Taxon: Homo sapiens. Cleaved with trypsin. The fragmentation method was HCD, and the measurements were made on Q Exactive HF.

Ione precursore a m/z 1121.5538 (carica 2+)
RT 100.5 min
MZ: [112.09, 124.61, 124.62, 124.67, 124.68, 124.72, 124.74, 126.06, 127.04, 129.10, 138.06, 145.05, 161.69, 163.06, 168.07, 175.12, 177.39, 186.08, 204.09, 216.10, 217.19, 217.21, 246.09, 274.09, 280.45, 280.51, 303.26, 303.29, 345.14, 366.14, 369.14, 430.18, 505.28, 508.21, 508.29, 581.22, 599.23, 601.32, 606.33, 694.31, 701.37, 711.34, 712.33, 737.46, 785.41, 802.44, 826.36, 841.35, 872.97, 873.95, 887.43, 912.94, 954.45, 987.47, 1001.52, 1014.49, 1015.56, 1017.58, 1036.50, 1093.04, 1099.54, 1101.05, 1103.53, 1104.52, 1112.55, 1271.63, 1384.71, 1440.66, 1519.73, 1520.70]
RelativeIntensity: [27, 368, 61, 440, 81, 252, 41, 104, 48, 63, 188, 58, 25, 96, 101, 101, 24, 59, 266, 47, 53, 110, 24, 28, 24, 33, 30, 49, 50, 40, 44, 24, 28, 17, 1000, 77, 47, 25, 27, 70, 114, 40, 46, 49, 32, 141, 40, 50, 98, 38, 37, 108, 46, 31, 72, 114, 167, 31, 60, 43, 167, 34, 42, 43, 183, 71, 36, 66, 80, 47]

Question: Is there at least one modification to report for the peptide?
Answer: Yes, record cyclisation to pyroglutamate on the N-terminus.

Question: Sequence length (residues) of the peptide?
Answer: A total of 21 residues.

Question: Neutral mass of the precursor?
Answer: The value is 2241.093 Da, the product of (m/z − 1.00728) and 2.

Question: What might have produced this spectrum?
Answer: (pyro)-QEGAETLELSADGRPVTTQTR - confident

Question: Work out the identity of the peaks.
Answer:
| m/z | ion |
|---|---|
| 112.09 | imm. R-NH3 |
| 175.12 | y1 |
| 369.14 | b4 |
| 505.28 | y4 |
| 581.22 | b6-H2O |
| 599.23 | b6 |
| 601.32 | y11^2 |
| 606.33 | y5 |
| 694.31 | b7-H2O |
| 701.37 | y13^2 |
| 712.33 | b14-NH3^2 |
| 785.41 | y7-NH3 |
| 802.44 | y7 |
| 841.35 | b8 |
| 872.97 | y16^2 |
| 954.45 | b9 |
| 1001.52 | y19^2 |
| 1015.56 | y9 |
| 1112.55 | p-H2O^2 |
| 1271.63 | y12-NH3 |
| 1384.71 | y13-NH3 |
| 1440.66 | b14 |
| 1519.73 | b15-H2O |
| 1520.70 | b15-NH3 |

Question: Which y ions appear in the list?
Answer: y1, y4, y5, y7, y9, y11, y13, y16 and y19.